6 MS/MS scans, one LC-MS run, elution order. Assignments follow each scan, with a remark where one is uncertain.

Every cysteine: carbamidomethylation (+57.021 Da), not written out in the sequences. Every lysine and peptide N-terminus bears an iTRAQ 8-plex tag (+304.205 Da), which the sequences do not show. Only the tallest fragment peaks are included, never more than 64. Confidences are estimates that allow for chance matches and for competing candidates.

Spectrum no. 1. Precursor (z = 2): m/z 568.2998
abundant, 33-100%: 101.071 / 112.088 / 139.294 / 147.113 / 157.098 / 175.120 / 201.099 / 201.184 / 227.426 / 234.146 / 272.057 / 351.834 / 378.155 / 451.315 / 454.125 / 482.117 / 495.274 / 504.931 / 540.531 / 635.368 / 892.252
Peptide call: no reliable match

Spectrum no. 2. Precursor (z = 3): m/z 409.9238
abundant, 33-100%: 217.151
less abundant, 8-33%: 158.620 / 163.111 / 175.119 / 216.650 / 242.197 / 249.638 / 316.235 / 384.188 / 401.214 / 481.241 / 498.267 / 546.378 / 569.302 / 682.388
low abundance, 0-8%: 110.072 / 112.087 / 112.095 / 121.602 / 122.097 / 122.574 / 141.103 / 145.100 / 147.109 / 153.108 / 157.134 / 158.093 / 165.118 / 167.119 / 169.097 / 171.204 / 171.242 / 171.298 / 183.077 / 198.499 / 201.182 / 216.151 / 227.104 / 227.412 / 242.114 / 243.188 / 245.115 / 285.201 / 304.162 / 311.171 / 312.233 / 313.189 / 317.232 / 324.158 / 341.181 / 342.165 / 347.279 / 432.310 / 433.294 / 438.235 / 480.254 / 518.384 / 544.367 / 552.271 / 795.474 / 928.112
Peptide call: RRLPPER - likely
Matched peaks: 112.087 [immonium R-NH3], 158.093 [y1-NH3], 175.119 [y1], 249.638 [y4^2], 304.162 [y2], 324.158 [internal-PPE], 384.188 [y3-NH3], 401.214 [y3], 480.254 [y4-H2O], 481.241 [y4-NH3], 498.267 [y4]

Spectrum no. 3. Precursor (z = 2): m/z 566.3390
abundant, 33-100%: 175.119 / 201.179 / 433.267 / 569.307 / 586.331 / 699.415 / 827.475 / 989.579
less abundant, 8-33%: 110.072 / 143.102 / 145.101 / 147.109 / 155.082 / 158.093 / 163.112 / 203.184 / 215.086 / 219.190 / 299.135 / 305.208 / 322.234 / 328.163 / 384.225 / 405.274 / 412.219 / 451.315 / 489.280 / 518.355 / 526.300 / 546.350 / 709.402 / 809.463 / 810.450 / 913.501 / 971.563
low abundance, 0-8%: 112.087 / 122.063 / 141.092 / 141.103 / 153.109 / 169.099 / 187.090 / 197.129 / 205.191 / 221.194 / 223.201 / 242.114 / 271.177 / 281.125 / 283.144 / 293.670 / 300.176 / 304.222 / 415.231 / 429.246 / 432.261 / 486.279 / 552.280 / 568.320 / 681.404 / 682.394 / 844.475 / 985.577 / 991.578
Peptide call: QLPSNLR - likely
Matched peaks: 112.087 [immonium R-NH3], 158.093 [y1-NH3], 175.119 [y1], 271.177 [y2-NH3], 281.125 [internal-PSN-H2O], 293.670 [y5^2], 299.135 [internal-PSN], 405.274 [a1], 412.219 [internal-LPSN], 433.267 [b1], 489.280 [y4], 518.355 [a2], 546.350 [b2], 568.320 [y5-H2O], 569.307 [y5-NH3], 586.331 [y5], 681.404 [y6-H2O], 682.394 [y6-NH3], 699.415 [y6], 844.475 [b5]

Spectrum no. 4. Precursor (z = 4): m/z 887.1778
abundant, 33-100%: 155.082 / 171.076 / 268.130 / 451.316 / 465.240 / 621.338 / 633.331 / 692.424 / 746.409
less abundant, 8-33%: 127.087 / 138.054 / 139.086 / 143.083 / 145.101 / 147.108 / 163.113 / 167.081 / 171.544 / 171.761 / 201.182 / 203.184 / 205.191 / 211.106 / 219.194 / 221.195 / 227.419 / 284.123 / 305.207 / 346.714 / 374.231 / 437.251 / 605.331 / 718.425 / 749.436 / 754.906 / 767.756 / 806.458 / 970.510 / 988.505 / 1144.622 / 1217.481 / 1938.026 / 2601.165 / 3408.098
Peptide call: no peptide assigned

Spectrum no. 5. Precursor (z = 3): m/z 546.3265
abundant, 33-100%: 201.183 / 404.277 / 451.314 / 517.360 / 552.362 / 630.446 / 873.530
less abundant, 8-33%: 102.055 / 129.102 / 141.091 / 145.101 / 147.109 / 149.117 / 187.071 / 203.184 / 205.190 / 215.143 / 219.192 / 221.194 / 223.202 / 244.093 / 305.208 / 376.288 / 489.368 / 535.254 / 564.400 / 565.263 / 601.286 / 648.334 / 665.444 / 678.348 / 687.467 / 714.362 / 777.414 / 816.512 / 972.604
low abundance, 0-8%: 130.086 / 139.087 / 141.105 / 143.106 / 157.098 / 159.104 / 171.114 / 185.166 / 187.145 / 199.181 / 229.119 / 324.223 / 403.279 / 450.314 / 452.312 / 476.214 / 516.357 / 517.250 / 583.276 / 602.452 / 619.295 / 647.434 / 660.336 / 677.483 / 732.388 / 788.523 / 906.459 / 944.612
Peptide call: VLLGSPGEEK - toss-up
Matched peaks: 102.055 [immonium E], 305.208 [intact tag], 404.277 [b1], 451.314 [y1], 489.368 [a2], 517.360 [b2], 602.452 [a3], 630.446 [b3], 687.467 [b4]

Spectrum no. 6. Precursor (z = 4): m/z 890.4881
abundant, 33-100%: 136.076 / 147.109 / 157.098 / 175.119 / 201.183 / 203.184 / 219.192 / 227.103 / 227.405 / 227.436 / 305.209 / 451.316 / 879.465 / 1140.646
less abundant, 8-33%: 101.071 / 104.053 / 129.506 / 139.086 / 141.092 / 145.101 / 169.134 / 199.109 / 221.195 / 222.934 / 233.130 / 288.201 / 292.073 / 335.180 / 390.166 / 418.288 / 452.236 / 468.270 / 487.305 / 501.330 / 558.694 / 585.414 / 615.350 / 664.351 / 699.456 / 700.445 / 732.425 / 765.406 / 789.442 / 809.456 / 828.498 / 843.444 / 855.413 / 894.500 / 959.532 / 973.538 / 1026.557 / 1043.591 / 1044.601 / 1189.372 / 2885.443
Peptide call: YFLDNLDKLGEPEYIPSQQDILLAR - very likely
Matched peaks: 101.071 [immonium Q], 136.076 [immonium Y], 175.119 [y1], 390.166 [internal-PEY], 468.270 [b1], 585.414 [y5], 615.350 [b2], 700.445 [y6], 809.456 [b8^2], 828.498 [y7], 843.444 [b4], 894.500 [b10^2], 1026.557 [y9-NH3], 1043.591 [y9], 1044.601 [y9 iso1], 1140.646 [y10]

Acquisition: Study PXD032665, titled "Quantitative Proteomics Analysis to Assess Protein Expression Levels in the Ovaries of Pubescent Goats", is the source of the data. The sample derives from Capra hircus. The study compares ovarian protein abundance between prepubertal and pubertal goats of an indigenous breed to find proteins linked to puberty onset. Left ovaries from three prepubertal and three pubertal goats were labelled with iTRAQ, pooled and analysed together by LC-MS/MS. Conditions of this sample: strain: Anhui white goat; material: ovary; itraq mix: prepubertal and pubertal ovaries. Proteins were subjected to digestion with trypsin. The instrument in this experiment was Q Exactive HF.